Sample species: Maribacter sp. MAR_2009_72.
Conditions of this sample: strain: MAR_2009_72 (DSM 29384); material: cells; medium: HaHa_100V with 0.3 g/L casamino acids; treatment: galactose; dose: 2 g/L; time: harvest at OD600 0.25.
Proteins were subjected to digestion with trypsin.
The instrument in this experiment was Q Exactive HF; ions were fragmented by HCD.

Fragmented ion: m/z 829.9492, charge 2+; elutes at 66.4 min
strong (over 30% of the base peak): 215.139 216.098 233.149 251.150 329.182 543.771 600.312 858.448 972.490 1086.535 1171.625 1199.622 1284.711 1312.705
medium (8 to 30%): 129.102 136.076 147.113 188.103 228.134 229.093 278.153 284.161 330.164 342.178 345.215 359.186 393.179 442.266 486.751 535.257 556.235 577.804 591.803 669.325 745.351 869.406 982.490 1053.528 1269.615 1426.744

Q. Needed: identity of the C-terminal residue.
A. The residue is leucine or isoleucine (L/I).

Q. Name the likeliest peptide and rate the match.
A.
#1 AMRPSTTLNNILNTL: 0.99

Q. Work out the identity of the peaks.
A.
188.103	internal NT-CO
215.139	y2-H2O
216.098	internal NT
228.134	internal LN
229.093	internal NN
233.149	y2
329.182	y3-H2O
330.164	y3-NH3
342.178	internal LNN
359.186	b3
442.266	y4-H2O
486.751	b9^2+
535.257	b10-NH3^2+
543.771	b10^2+
591.803	b11-NH3^2+
600.312	b11^2+
858.448	b8
972.490	b9
1086.535	b10
1171.625	a11
1199.622	b11
1284.711	a12
1312.705	b12
1426.744	b13

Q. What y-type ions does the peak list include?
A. y2.